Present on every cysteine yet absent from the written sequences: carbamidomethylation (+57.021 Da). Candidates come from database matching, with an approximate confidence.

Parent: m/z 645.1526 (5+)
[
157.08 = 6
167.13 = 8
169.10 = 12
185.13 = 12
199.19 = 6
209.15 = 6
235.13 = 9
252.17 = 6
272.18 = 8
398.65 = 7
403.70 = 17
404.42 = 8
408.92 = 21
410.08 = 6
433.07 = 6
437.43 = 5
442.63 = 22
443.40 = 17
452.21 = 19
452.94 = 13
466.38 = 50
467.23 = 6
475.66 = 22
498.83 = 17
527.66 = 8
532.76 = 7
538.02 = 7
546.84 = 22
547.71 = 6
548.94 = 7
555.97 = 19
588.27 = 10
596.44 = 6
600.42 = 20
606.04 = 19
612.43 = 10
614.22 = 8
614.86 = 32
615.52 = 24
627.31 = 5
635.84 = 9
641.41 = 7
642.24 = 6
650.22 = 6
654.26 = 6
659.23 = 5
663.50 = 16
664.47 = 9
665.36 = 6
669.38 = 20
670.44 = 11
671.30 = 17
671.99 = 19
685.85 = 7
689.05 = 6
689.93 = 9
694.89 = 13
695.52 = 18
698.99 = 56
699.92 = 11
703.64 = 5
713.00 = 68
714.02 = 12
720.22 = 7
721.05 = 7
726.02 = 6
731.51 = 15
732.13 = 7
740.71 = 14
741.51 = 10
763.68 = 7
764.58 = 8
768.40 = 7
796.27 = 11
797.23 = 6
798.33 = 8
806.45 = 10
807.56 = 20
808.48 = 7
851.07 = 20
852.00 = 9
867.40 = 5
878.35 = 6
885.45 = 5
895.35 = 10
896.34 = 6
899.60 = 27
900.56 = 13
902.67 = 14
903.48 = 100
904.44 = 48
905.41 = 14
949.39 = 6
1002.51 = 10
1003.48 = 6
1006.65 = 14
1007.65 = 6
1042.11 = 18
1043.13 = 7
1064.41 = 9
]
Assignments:
185.13  y1 +R(+10.01)
612.43  y5
669.38  y6 +G
806.45  y7 +H
903.48  y8 +P
452.21  y8++
1002.51  y9 +V
807.56  y16++
851.07  y17++ +S
899.60  y18++ +P
546.84  b9++
614.86  b10++ +K(+8.01)
713.00  b12++ +PV
1006.65  b19++
1042.11  b20++ +A
167.13  y1-H2O
885.45  y8-H2O
606.04  y11++ or b10-H2O++
663.50  b11++ or y12++
670.44  y6 M+1
904.44  y8 M+1
1003.48  y9 M+1
Match: R(+10.01)PVR(+10.01)PHTVEK(+8.01)PVPSSSGGDAHVPHGSQVIR(+10.01) [99%]
Modifications: a heavy SILAC label on R1, a heavy SILAC label on R4, a heavy SILAC label on K10 and a heavy SILAC label on R30; Error: +2.1 ppm; Backbone bonds with an ion: 13 of 29; Source protein: Presequence protease, mitochondrial (PITRM1, Q5JRX3); Location: 811-840; Neutral mass: 3220.727 Da; Order taken from the database: R1-E9, P11-V12, S15-D19, S26-I29

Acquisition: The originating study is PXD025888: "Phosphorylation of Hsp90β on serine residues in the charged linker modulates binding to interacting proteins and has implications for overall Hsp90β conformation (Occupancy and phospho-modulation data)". The specimen is from Homo sapiens. The data come from Orbitrap Fusion. Fragment tolerance: 0.5 m/z.